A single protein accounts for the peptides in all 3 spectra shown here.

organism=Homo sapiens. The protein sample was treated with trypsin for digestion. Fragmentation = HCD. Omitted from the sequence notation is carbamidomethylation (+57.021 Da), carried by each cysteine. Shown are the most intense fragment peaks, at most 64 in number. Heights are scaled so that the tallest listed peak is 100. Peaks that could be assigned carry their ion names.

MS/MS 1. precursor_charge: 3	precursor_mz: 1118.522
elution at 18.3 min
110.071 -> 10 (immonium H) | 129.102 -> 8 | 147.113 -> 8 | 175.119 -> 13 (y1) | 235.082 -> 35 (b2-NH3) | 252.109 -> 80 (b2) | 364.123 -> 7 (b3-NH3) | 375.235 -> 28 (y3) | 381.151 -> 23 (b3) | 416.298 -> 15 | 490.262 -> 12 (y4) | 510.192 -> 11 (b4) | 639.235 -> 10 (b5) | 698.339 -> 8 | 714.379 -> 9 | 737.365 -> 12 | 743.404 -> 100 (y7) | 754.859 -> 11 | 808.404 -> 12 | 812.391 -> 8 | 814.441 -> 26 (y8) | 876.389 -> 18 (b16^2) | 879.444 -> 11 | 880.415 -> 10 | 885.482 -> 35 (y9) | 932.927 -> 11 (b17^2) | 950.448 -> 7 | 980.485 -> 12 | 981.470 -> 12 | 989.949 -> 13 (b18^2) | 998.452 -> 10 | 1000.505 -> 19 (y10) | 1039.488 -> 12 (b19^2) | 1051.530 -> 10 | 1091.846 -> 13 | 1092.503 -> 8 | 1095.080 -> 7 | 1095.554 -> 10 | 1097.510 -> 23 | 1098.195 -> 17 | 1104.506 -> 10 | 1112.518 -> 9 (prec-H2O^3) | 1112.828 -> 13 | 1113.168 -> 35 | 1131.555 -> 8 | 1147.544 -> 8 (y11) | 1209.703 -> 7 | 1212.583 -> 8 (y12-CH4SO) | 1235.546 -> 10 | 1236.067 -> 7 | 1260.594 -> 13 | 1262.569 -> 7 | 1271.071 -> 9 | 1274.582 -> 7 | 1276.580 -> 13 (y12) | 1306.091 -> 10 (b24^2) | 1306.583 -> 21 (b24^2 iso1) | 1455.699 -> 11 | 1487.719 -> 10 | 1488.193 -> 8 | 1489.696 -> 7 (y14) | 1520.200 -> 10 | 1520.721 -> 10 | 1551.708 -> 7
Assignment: NHEEEMNALRGQVGGEINVEM[Oxidation]DAAPGVDLSR [secure, 99%]

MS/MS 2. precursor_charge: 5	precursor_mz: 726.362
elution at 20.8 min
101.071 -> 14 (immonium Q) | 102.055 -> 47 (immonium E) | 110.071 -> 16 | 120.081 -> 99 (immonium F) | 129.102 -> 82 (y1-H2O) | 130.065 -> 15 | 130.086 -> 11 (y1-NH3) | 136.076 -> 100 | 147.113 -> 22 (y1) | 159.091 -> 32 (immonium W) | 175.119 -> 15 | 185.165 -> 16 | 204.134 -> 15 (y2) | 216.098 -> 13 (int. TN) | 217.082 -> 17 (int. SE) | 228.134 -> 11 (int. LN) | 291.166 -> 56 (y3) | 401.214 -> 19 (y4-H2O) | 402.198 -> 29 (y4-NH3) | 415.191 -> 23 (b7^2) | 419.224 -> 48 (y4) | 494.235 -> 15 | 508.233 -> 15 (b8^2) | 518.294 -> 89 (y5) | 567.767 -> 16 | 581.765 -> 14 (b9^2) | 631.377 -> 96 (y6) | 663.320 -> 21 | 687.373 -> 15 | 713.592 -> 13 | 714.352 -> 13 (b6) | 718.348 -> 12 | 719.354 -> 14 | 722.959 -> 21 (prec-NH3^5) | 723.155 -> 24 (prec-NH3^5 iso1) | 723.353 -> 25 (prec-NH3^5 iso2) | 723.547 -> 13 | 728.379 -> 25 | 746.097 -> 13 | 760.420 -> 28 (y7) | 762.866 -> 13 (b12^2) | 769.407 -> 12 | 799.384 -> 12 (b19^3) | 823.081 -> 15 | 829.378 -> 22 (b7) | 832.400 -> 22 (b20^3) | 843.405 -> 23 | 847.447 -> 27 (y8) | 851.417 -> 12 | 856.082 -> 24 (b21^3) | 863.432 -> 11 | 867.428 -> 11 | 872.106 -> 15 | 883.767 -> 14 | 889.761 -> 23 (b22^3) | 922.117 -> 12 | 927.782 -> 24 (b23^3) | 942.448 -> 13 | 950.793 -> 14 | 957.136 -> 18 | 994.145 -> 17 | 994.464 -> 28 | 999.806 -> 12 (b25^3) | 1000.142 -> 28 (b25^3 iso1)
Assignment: NRKDAEDWFFSKTEELNREVATNSELVQSGK [secure, 99%]

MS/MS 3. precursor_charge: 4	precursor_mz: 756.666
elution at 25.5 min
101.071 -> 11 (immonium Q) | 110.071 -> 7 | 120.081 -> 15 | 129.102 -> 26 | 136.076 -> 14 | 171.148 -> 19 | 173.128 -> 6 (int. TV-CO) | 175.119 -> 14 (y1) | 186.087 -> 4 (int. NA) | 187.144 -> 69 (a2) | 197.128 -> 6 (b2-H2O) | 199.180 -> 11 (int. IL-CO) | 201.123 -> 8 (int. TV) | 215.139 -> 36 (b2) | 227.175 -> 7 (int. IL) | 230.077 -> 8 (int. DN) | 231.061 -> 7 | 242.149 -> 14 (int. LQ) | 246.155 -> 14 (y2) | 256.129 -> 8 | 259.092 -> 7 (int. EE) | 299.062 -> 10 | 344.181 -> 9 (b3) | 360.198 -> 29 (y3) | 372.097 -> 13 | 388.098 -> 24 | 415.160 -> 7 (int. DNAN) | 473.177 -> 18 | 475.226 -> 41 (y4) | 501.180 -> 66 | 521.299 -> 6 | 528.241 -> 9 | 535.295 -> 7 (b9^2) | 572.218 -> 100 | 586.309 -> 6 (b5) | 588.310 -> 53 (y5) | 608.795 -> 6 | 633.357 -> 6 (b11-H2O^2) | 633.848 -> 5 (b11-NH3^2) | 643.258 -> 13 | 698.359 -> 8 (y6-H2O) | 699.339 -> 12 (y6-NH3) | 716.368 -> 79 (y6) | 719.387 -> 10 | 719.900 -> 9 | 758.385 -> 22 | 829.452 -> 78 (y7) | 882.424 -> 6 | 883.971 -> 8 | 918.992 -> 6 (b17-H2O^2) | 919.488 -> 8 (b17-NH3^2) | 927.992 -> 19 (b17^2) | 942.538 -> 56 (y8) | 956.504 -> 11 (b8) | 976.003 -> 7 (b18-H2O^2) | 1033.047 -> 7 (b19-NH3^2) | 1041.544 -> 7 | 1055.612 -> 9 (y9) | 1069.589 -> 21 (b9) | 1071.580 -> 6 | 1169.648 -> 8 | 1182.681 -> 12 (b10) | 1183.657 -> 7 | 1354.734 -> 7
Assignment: TIEELQNKILTATVDNANILLQIDNAR [secure, 99%]

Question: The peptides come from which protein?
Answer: Keratin, type I cytoskeletal 17 (KRT17, Q04695).

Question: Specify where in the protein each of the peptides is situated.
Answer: TIEELQNKILTATVDNANILLQIDNAR (137-163), NHEEEMNALRGQVGGEINVEMDAAPGVDLSR (221-251), NRKDAEDWFFSKTEELNREVATNSELVQSGK (267-297).

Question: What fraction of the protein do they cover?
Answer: Sequence coverage is 21% (89 of 432 residues).